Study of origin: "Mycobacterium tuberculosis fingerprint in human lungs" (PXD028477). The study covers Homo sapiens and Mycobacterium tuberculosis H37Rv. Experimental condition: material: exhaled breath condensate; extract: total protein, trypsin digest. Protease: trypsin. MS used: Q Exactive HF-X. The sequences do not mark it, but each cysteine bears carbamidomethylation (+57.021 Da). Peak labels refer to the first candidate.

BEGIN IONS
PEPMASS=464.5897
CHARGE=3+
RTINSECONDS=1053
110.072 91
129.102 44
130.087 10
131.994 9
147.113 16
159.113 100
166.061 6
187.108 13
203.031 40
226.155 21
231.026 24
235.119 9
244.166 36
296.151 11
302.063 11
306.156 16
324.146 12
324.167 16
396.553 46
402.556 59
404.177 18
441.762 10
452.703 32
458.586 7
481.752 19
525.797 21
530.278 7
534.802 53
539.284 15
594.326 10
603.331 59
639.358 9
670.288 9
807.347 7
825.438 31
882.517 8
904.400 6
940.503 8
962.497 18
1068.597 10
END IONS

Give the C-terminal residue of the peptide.
The residue is lysine (K).

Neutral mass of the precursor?
Subtract 1.00728 from the m/z and multiply the result by 3: 1390.747 Da.

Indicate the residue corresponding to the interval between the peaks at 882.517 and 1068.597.
With a residue mass of 186.079, tryptophan (W) matches the gap of 186.080.

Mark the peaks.
ion	m/z
y1	147.113
y2	244.166
y7	882.517
y7^2	441.762
y8	1068.597
y8^2	534.802
y9^2	603.331
y9^3	402.556
b2	187.108
b3	324.167
y1-18	129.102
y1-17	130.087
y2-18	226.155
y8-18^2	525.797
y9-18^2	594.326
b3-18	306.156
a2	159.113
parent-18^3	458.586
internal-HW-28	296.151
internal-HW	324.146
H immonium	110.072

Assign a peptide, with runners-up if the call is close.
SVHWERPQKPK (confident, 99%)